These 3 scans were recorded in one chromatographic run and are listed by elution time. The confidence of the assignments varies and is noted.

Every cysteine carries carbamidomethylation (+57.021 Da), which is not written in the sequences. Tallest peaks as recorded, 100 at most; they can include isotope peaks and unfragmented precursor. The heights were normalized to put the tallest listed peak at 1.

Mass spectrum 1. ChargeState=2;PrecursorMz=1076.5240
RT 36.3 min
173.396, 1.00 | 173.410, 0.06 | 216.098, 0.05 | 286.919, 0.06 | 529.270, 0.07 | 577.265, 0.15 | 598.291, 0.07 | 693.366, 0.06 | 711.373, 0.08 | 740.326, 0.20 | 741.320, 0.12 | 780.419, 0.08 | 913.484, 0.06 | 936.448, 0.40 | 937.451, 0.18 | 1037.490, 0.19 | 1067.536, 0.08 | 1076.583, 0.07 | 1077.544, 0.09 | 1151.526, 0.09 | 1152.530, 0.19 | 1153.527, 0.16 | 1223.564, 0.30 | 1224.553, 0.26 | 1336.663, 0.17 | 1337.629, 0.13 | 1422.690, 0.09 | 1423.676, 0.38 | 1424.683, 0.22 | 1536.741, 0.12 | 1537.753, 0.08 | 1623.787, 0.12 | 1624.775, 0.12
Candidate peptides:
  AELNTSLSLAN(+0.98)TPVYSNNN(+0.98)K: 0.45
  AELNTSLSLAN(+0.98)TPVYSN(+0.98)NNK: 0.30
  AELNTSLSLAN(+0.98)TPVYSNN(+0.98)NK: 0.25
From protein: Periplasmic oligopeptide-binding protein (oppA, A0A0D8FXN5)
Species: Ferrimicrobium acidiphilum
Fragment assignments under the best match: 577.265 y5, 740.326 y6 +Y, 936.448 y8 +PV, 1037.490 y9 +T, 1152.530 y10 +N(+0.98), 1223.564 y11 +A, 1336.663 y12 +L, 1423.676 y13 +S, 1536.741 y14 +L, 1623.787 y15 +S, 529.270 b5, 598.291 b6-H2O, 711.373 b7-H2O, 1067.536 parent-H2O(2+), 216.098 NT internal, 937.451 y8 iso1, 1153.527 y10 iso1, 1424.683 y13 iso1, 1537.753 y14 iso1

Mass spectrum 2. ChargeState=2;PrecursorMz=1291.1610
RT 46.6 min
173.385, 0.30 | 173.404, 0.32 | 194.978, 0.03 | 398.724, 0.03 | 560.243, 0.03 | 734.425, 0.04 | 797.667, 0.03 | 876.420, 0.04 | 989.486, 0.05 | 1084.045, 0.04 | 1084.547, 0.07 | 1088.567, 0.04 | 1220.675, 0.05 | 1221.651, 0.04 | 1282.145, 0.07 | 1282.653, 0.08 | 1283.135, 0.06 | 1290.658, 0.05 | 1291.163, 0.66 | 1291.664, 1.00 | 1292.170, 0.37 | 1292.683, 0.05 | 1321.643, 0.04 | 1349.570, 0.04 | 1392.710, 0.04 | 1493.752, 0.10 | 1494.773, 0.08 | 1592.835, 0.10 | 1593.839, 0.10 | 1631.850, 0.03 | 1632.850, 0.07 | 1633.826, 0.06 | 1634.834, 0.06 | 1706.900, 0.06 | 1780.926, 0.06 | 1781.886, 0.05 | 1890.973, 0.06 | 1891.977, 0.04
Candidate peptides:
  YPN(+0.98)TTINAIVTGDGQSTLGALQAFK: 0.80
Fragment assignments: 734.425 y7, 1220.675 y12, 1392.710 y14 +GD, 1493.752 y15 +T, 1592.835 y16 +V, 1890.973 y19 +NAI, 876.420 b8, 989.486 b9 +I, 1088.567 b10 +V, 560.243 b5-H2O, 1282.145 parent-H2O(2+), 1291.163 parent(2+), 1282.653 parent-H2O(2+) iso1, 1291.664 parent(2+) iso1, 1292.170 parent(2+) iso2, 1292.683 parent(2+) iso3, 1593.839 y16 iso1, 1891.977 y19 iso1

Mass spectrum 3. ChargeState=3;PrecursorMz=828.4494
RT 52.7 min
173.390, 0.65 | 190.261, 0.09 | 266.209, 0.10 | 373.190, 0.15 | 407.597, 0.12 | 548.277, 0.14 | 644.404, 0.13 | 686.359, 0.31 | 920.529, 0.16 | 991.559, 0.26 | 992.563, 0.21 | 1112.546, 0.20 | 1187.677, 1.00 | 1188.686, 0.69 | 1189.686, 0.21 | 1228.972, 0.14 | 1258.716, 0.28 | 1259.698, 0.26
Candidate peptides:
  CVILAEPQGSGIAPVAFELATLAR: 0.90
Modifications: only the fixed ones
Elemental formula: C111H183N29O33S
From protein: Electron transfer flavoprotein subunit alpha (etfA, A0A0D8FSW0)
Species: Ferrimicrobium acidiphilum
Specificity: one end was not made by the enzyme
Fragment assignments: 644.404 y6, 920.529 y8 +FE, 991.559 y9 +A, 1187.677 y11 +PV, 1258.716 y12 +A, 373.190 b3 +CVI, 686.359 b6 +LAE, 1112.546 b11, 992.563 y9 iso1, 1188.686 y11 iso1, 1189.686 y11 iso2

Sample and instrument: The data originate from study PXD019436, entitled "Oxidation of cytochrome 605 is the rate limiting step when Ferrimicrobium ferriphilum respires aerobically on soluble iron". In terms of species, the sample is from Ferrimicrobium acidiphilum DSM 19497. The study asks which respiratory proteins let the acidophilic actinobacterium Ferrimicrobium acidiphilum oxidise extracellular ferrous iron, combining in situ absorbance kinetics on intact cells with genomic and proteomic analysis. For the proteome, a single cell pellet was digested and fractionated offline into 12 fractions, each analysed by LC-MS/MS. Recorded for this sample: run type: fraction series; strain: DSM 19497; material: cells; fraction: basic reverse phase fraction 02. Digestion protease: trypsin. These are HCD spectra acquired on Orbitrap Fusion.